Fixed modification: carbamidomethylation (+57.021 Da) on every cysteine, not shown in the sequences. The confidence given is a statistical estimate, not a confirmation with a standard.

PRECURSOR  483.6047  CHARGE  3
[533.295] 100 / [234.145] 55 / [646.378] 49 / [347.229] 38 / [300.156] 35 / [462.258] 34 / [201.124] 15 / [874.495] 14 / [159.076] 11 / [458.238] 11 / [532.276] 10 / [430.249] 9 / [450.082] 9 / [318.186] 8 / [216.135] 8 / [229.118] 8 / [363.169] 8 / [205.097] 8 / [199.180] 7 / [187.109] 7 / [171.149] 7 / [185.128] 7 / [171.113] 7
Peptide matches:
#1 GTFGLVDILADLSK (very high)
Precursor error: +0.0 ppm
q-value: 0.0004
Neutral mass: 1447.792 Da
Matched peaks:
y5 533.295
y2 234.145
y6 646.378
y3 347.229
internal LAD 300.156
y4 462.258
internal LS 201.124
y8 874.495
b2 159.076
b5-H2O 458.238
y2-H2O 216.135
internal DI 229.118
b4 363.169
internal FG 205.097
internal LA 185.128
internal GL 171.113

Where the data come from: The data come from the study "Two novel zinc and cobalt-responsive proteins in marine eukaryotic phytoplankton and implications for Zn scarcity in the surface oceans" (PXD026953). Experimental condition: organism: Thalassiosira pseudonana; strain: CCMP1335; material: whole cells; treatment: cobalt added (no zinc); time: log phase; medium: EDTA-buffered trace metal seawater medium. The proteins had been digested by trypsin. Source instrument: Q Exactive.